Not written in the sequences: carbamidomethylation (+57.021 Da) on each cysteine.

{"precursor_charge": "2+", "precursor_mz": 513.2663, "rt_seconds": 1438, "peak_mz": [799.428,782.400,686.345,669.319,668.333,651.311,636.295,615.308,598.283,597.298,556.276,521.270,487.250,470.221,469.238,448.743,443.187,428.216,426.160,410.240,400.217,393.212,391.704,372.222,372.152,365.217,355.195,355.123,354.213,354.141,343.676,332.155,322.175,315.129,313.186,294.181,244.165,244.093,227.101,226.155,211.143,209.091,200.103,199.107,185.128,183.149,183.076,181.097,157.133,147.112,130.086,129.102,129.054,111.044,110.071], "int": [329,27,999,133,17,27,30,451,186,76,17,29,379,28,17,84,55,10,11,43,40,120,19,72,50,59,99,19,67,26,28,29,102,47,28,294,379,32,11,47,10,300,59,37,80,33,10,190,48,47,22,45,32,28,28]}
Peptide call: EPIAQDQPK (0.99)
PTMs: none
Formula: C44H72N12O16
Calculated mass: 1024.5189 Da
Mass error: -0.9 ppm
Species: Homo sapiens
Peak assignments: 147.11: y1, 244.17: y2, 372.22: y3, 487.25: y4, 615.31: y5, 686.35: y6, 343.68: y6^2, 799.43: y7, 400.22: y7^2, 448.74: y8^2, 227.10: b2, 129.10: y1-18, 130.09: y1-17, 226.16: y2-18, 354.21: y3-18, 355.20: y3-17, 469.24: y4-18, 470.22: y4-17, 597.30: y5-18, 598.28: y5-17, 668.33: y6-18, 669.32: y6-17, 782.40: y7-17, 391.70: y7-17^2, 209.09: b2-18, 322.18: b3-18, 393.21: b4-18, 521.27: b5-18, 636.30: b6-18, 199.11: a2, 157.13: internal IA-28, 183.15: internal PI-28, 185.13: internal IA, 200.10: internal AQ, 211.14: internal PI, 244.09: internal QD, 313.19: internal IAQ, 315.13: internal AQD, 372.15: internal QDQ, 410.24: internal PIAQ, 428.22: internal IAQD, 443.19: internal AQDQ

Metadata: Sample from Homo sapiens. Digestion: trypsin. Method used for fragmentation: HCD.